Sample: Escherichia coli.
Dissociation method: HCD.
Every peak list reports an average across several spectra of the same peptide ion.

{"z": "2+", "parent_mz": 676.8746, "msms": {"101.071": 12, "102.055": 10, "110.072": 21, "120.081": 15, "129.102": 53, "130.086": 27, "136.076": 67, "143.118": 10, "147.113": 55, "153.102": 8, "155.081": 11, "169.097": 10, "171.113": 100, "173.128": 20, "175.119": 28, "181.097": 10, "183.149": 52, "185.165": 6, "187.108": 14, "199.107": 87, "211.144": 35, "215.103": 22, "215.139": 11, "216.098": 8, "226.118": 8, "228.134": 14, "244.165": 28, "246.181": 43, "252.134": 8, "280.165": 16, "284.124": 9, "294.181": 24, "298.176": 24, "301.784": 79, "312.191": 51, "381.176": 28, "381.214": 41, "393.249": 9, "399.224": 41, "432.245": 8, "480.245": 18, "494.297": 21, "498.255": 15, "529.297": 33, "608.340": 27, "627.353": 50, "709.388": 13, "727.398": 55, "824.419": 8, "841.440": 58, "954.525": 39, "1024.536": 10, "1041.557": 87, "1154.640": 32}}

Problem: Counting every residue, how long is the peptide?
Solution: A total of 13 residues.

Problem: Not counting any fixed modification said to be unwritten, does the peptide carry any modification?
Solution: The answer is no.

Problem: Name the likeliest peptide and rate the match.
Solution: TPLSLNTPPGEVK
Probability correct: 0.99

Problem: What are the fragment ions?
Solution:
mz,ion
102.055,imm(E)
129.102,y1-18
130.086,y1-17
147.113,y1
155.081,int(PG)
171.113,a2
181.097,b2-18
183.149,int(PL-28)
199.107,b2
211.144,int(PL)
216.098,int(NT)
228.134,int(LN)
246.181,y2
252.134,int(PPG)
280.165,int(PLS-18)
284.124,int(PGE)
294.181,b3-18
298.176,int(PLS)
312.191,b3
381.176,int(PPGE)
381.214,b4-18
399.224,b4
432.245,y4
480.245,int(PPGEV)
494.297,b5-18
529.297,y5
608.340,b6-18
709.388,b7-18
727.398,b7
841.440,y8
954.525,y9
1024.536,y10-17
1041.557,y10
1154.640,y11